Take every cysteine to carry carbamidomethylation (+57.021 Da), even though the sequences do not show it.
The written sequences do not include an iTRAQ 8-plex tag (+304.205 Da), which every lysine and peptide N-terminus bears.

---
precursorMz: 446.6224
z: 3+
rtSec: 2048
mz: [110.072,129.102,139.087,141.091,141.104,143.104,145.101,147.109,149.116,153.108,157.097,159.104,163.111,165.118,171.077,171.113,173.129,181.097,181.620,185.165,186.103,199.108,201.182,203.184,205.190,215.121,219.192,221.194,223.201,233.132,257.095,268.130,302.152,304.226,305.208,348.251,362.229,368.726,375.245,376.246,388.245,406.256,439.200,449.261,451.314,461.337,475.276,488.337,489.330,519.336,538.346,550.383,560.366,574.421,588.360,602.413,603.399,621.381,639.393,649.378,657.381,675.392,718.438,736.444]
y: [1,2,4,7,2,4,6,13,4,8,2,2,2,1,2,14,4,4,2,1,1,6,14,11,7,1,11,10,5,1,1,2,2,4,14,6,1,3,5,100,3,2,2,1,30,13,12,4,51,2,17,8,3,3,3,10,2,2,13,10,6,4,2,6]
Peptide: AILPTSK
Probability correct: 0.99
Alternatives: none close
Formula: C47[13C]14H108N14[15N]2O16
Mass error: -6.4 ppm
Residues the ladder does not order: none
Assigned peaks: b1 (376.246); b2 (489.330); y1 (451.314); y2 (538.346); tag ion (305.208); int PT-CO (171.113); y3 (639.393); a2 (461.337); b3 (602.413); a1 (348.251); y4 (736.444); int PT (199.108); int PT-H2O (181.097); y4²⁺ (368.726); a3 (574.421); y3-H2O (621.381); y4-H2O (718.438)

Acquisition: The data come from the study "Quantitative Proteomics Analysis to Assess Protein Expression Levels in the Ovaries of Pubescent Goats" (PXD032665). Source species: Capra hircus. Experimental condition: strain: Anhui white goat; material: ovary; itraq mix: prepubertal and pubertal ovaries. The sample was digested using trypsin. Measurements were performed with Q Exactive HF as the instrument.